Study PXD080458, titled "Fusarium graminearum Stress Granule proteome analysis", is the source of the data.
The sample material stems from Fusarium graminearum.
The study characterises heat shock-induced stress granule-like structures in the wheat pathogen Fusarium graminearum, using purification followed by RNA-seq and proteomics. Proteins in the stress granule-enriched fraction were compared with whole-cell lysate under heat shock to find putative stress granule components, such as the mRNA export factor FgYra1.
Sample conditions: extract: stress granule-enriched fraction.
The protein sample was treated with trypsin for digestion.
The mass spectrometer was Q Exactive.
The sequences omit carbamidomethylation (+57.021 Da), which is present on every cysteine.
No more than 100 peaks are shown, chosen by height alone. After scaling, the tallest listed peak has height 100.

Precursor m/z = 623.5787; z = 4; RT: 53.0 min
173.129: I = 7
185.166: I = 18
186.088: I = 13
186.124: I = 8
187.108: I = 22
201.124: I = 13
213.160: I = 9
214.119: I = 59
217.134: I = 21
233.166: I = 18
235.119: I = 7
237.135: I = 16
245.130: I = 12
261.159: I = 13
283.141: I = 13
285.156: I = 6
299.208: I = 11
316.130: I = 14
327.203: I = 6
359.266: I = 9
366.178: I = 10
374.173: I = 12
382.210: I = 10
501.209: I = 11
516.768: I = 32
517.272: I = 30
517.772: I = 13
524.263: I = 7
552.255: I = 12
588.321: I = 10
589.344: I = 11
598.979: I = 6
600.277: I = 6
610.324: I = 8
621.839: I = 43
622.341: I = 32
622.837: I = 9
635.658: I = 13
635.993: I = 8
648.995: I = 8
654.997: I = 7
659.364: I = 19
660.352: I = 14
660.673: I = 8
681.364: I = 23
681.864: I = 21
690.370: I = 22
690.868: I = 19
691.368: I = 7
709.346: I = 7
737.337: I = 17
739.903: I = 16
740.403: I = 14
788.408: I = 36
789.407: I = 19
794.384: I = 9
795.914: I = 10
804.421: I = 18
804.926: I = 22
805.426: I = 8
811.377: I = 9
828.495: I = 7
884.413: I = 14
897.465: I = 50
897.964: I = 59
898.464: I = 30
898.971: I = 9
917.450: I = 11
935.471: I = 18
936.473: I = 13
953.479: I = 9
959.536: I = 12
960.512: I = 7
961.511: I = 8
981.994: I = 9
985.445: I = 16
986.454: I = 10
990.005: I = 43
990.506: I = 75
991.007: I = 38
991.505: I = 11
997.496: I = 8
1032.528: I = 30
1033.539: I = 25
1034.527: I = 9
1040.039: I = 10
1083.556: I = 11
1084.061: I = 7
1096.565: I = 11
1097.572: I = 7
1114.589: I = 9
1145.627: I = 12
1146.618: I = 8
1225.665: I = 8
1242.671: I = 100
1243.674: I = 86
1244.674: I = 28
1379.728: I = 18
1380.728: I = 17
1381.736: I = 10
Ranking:
- GGVISVGQWEVHPWMTRPDIVK (99%)
Molecular formula: C114H175N31O30S; Precursor error: +0.6 ppm; Matched intensity: 55%; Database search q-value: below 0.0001; Source protein: NADP-dependent oxidoreductase domain-containing protein (FUG_LOCUS477426, A0A2H3HH22); Taxon: Gibberella zeae; Order not fixed by the main ion series: G1-V3, S5-V6, G7-Q8, T16-D19, I20-K22
Fragment ions: 359.266 (y3), 828.495 (y7), 959.536 (y8), 1145.627 (y9), 1242.671 (y10), 621.839 (y10^2), 1379.728 (y11), 690.370 (y11^2), 739.903 (y12^2), 804.421 (y13^2), 897.465 (y14^2), 990.005 (y16^2), 214.119 (b3), 327.203 (b4), 795.914 (y13-17^2), 681.364 (b8-17), 186.124 (a3), 299.208 (a4), 285.156 (internal VGQ), 366.178 (internal EVH), 501.209 (internal GQWE), 552.255 (internal WEVH), 622.341 (y10^2 iso1), 622.837 (y10^2 iso2), 690.868 (y11^2 iso1), 691.368 (y11^2 iso2), 740.403 (y12^2 iso1), 804.926 (y13^2 iso1), 805.426 (y13^2 iso2), 897.964 (y14^2 iso1), 898.464 (y14^2 iso2), 898.971 (y14^2 iso3), 990.506 (y16^2 iso1), 991.007 (y16^2 iso2), 991.505 (y16^2 iso3), 1243.674 (y10 iso1), 1244.674 (y10 iso2), 1380.728 (y11 iso1), 1381.736 (y11 iso2)